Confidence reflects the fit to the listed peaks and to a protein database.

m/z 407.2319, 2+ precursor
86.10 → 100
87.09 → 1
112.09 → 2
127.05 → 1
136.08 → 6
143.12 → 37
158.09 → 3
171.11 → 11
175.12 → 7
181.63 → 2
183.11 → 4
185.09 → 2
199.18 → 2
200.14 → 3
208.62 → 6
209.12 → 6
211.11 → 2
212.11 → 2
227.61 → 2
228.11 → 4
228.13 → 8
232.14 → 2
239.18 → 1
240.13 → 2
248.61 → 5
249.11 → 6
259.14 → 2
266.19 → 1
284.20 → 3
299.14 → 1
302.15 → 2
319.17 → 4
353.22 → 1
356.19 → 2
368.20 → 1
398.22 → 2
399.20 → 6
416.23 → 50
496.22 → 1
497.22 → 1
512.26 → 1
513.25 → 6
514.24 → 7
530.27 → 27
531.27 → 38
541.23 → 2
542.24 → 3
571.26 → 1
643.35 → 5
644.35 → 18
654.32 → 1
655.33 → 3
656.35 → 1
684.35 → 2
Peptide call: GLINPSGR - confident
Molecular formula: C34H60N12O11 | Calculated mass: 812.4505 Da | Share of listed intensity explained: 69% | Bonds covered: 6 of 7 | From protein: Large ribosomal subunit protein uL15c (RPL15, P25873) | Measured neutral mass: 812.449 Da
Matched peaks:
m/z 86.10: imm. L/I
m/z 112.09: imm. R-NH3
m/z 143.12: a2
m/z 158.09: y1-NH3
m/z 171.11: b2
m/z 175.12: y1
m/z 185.09: int. PS
m/z 200.14: int. IN-CO
m/z 208.62: y4^2+
m/z 212.11: int. NP
m/z 228.13: int. IN
m/z 232.14: y2
m/z 266.19: b3-H2O
m/z 284.20: b3
m/z 302.15: y3-NH3
m/z 319.17: y3
m/z 398.22: y4-H2O
m/z 399.20: y4-NH3
m/z 416.23: y4
m/z 512.26: y5-H2O
m/z 513.25: y5-NH3
m/z 530.27: y5
m/z 643.35: y6

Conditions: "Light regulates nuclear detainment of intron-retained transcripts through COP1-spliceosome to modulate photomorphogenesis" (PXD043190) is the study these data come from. Taxon: Arabidopsis thaliana. Conditions of this sample: genotype: DCS1 overexpression (YFP tag); treatment: immunoprecipitation bait DCS1 (YFP tag). Protein cleavage by trypsin. Acquired on Orbitrap Fusion with HCD.